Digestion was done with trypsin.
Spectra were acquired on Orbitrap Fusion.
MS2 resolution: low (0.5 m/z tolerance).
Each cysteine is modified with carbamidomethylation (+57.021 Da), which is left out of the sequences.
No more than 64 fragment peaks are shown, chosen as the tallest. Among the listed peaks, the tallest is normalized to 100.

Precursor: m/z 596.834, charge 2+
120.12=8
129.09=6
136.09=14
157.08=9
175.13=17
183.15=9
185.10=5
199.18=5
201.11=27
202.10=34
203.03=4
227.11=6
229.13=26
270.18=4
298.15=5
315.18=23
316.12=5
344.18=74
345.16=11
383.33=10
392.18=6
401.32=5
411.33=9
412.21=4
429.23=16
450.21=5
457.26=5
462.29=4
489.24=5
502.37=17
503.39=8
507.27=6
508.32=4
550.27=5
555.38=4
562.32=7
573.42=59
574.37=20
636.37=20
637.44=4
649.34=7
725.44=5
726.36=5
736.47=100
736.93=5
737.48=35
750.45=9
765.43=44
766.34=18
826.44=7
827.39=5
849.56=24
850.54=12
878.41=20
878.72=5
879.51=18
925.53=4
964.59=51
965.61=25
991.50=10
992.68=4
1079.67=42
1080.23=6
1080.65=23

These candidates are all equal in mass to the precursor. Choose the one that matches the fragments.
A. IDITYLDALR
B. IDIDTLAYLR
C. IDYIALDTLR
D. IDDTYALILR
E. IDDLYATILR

Answer: E
Matches (b and y ions) = 5 for A, 6 for B, 7 for C, 7 for D and 11 for E.

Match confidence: 99%
Assignments: y1 +R 175.13 | y3 +IL 401.32 | y4 +T 502.37 | y5 +A 573.42 | y6 +Y 736.47 | y7 +L 849.56 | y8 +D 964.59 | y9 +D 1079.67 | b2 +ID 229.13 | b3 +D 344.18 | b4 +L 457.26 | y1-H2O 157.08 | y2-H2O 270.18 | y3-H2O 383.33 | y5-H2O 555.38 | a2 201.11 | a4 429.23 | Y immonium 136.09 | y4 M+1 503.39 | y5 M+1 574.37 | y7 M+1 850.54 | y8 M+1 965.61